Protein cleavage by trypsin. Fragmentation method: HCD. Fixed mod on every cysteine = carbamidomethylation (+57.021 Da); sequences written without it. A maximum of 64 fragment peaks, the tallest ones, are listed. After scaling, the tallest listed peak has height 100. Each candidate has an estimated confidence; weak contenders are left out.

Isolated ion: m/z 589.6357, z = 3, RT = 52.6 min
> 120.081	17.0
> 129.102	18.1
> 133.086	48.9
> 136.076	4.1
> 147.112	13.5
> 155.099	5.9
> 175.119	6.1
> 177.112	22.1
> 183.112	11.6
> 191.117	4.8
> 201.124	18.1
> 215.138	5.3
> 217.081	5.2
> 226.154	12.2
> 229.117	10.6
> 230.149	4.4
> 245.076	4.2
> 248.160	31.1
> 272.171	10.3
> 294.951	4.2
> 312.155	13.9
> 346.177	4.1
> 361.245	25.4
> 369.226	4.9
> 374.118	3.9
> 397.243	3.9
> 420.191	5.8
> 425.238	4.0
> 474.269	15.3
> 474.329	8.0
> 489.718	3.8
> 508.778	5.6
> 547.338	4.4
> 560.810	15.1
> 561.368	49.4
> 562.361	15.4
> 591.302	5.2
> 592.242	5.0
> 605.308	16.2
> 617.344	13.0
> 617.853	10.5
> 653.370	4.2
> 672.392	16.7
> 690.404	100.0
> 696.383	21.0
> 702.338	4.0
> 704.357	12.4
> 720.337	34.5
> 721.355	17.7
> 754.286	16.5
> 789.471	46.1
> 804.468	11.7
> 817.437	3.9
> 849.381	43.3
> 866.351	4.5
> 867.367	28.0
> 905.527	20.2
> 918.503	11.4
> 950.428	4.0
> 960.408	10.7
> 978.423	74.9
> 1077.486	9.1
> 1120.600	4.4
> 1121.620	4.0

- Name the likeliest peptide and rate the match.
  {"KPTFMDEEVQ(deam)SILTK": 0.99}

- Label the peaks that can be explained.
  690.404 y6 | 978.423 b8 | 789.471 y7 | 849.381 b7 | 720.337 b6 | 248.160 y2 | 361.245 y3 | 129.102 y1-H2O | 201.124 internal SI | 120.081 Imm-F | 672.392 y6-H2O | 605.308 b5 | 474.269 b4 | 147.112 y1 | 226.154 b2 | 183.112 internal SI-H2O | 918.503 y8 | 960.408 b8-H2O | 229.117 internal EV | 1077.486 b9 | 474.329 y4 | 155.099 b3-H2O^2 | 215.138 internal LT | 217.081 internal Q(deam)S | 592.242 internal PTFMD | 230.149 y2-H2O | 245.076 internal DE | 346.177 internal PTF | 950.428 a8 | 374.118 internal DEE | 489.718 b8^2

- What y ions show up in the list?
  y1, y2, y3, y4, y6, y7 and y8.